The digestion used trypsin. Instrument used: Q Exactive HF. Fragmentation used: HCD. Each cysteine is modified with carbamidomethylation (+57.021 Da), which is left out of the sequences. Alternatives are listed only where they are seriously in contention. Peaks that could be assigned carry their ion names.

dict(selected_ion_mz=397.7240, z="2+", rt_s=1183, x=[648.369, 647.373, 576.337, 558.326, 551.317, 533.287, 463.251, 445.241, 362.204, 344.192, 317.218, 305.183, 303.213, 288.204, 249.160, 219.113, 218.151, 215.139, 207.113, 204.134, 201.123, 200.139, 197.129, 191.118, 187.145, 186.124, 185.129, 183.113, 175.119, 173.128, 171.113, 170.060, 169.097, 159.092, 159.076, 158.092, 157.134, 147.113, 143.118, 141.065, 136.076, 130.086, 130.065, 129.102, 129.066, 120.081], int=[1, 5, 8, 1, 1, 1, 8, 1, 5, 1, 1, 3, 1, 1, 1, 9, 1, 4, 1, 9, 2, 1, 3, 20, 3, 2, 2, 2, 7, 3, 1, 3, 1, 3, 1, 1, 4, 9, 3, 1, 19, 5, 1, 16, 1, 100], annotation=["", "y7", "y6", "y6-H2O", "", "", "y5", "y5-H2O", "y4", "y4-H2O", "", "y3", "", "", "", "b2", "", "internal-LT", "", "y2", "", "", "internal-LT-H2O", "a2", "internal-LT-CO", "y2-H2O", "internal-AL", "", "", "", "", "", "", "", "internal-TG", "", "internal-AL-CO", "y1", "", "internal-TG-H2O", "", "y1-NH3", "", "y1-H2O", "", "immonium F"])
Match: FALTGTGK, 99%
PTMs: none; Elemental formula: C36H59N9O11; Calculated mass: 793.4334 Da; Explained intensity: 79%; Cleavages seen: 7 of 7; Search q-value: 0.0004